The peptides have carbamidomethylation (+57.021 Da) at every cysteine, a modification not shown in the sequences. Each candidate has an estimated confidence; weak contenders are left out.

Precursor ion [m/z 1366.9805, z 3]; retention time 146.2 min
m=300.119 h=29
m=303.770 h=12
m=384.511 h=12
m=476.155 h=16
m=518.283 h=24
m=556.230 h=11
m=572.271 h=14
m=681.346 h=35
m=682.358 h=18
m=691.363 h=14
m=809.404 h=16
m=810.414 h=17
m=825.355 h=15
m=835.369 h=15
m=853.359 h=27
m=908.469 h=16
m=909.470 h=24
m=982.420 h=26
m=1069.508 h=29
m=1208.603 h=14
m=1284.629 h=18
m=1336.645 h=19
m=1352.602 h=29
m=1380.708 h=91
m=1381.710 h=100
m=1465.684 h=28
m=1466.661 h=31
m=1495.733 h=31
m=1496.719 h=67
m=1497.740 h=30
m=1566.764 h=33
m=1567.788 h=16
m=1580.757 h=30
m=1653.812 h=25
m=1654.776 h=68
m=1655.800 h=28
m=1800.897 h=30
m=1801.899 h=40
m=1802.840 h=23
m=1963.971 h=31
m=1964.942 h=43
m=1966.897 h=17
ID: EQPSDPQAEQELINSIEQVYFSADPFDIVQYELEK (0.90)
Modified residues: none | Calculated monoisotopic mass: 4097.9270 Da | Mass error: -1.8 ppm | Matched intensity: 53% | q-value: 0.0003 | From protein: Coiled-coil domain-containing protein 132 (Vps50, G3GXH9) | Protein's organism: Cricetulus griseus | Neutral mass: 4097.920 Da | Order not shown by the fragments: E1-A8, Q10-L12, N14-V19, P25-I28, E32-K35
Peak annotations:
y4 518.283
y5 +Y 681.346
y6 +Q 809.404
y7 +V 908.469
y11 1380.708
y12 +D 1495.733
y13 +A 1566.764
y14 +S 1653.812
y15 +F 1800.897
y16 +Y 1963.971
b8 853.359
b9 +E 982.420
b12 +QEL 1352.602
b13 +I 1465.684
y20-NH3++ 1208.603
b8-H2O 835.369
int PSD 300.119
y11 iso1 1381.710
y15 iso1 1801.899

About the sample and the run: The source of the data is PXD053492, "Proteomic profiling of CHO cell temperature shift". Sample origin: Cricetulus griseus. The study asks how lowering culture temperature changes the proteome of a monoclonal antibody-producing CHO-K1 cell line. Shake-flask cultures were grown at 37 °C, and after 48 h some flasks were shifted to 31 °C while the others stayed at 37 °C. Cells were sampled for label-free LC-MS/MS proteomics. Sample details: strain: CHO-K1 (monoclonal antibody producing); material: cells; medium: SFM-II; treatment: 37 °C (no shift). The protease used was trypsin. Run on Orbitrap Eclipse, fragmented with HCD.